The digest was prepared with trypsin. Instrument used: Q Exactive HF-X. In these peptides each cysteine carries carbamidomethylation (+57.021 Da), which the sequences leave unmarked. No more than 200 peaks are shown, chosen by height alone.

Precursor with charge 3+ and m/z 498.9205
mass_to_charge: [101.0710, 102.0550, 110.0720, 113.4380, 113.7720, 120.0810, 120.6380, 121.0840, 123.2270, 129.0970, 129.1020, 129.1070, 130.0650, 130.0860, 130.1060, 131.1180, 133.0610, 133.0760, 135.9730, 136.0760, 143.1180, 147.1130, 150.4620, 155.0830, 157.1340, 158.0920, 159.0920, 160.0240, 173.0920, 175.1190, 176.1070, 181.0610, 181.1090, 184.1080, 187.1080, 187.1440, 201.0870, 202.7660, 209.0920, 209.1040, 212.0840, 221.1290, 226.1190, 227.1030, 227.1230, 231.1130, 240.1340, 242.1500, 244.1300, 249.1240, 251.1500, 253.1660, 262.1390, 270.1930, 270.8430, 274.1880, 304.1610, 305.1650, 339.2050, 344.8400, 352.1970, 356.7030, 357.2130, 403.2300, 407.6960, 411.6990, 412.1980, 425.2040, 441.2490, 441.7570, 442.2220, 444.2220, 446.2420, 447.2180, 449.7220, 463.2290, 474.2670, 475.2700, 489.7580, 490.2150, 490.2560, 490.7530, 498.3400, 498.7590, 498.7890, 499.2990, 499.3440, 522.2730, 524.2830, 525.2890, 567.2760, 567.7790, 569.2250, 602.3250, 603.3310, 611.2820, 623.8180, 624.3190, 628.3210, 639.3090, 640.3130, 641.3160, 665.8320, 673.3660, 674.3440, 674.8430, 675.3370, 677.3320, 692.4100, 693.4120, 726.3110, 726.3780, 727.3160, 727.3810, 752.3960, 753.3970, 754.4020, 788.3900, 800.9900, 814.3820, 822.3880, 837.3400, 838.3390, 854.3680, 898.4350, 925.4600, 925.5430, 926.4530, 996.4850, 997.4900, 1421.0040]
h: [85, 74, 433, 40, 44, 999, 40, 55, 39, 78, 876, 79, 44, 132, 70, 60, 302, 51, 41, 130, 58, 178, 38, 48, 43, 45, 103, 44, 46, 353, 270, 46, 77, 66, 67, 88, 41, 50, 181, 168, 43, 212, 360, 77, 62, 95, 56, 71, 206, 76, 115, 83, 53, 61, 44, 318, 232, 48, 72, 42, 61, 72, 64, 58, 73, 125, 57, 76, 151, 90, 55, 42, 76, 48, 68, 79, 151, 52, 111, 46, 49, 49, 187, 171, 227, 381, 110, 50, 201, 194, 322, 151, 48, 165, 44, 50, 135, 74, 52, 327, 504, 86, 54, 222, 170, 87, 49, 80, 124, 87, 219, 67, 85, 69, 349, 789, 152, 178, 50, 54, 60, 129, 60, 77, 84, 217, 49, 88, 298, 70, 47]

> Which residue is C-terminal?
Arginine, R.

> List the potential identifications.
FTLHAHDAQAEVR
Estimated confidence: 99%
Next best: none found

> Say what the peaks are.
imm Q at 101.0710, imm E at 102.0550, imm H at 110.0720, imm F at 120.0810, imm F isotope at 121.0840, y1-NH3 at 158.0920, y1 at 175.1190, a2 at 221.1290, b2-H2O at 231.1130, b2 at 249.1240, y2 at 274.1880, internal TLH at 352.1970, y3 at 403.2300, b7++ at 411.6990, b7++ isotope at 412.1980, b8++ at 447.2180, y8++ at 463.2290, y4 at 474.2670, y4 isotope at 475.2700, y10++ at 567.2760, y10++ isotope at 567.7790, y5 at 602.3250, y5 isotope at 603.3310, b11++ at 611.2820, y11++ at 623.8180, y11++ isotope at 624.3190, y12-NH3++ at 665.8320, y6 at 673.3660, y12++ at 674.3440, y12++ isotope at 674.8430, y7 at 788.3900, b7 at 822.3880, y9 at 996.4850, y9 isotope at 997.4900

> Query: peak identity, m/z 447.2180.
m/z 447.2180 represents b8++, namely the first 8 residues (FTLHAHDA), charge 2+.

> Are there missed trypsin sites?
None.

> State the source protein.
UDP-N-acetylmuramoyl-tripeptide--D-alanyl-D-alanine ligase (murF, P9WJL1, Mycobacterium tuberculosis), residues 290 to 302.

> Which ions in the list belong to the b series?
b2, b7, b8 and b11.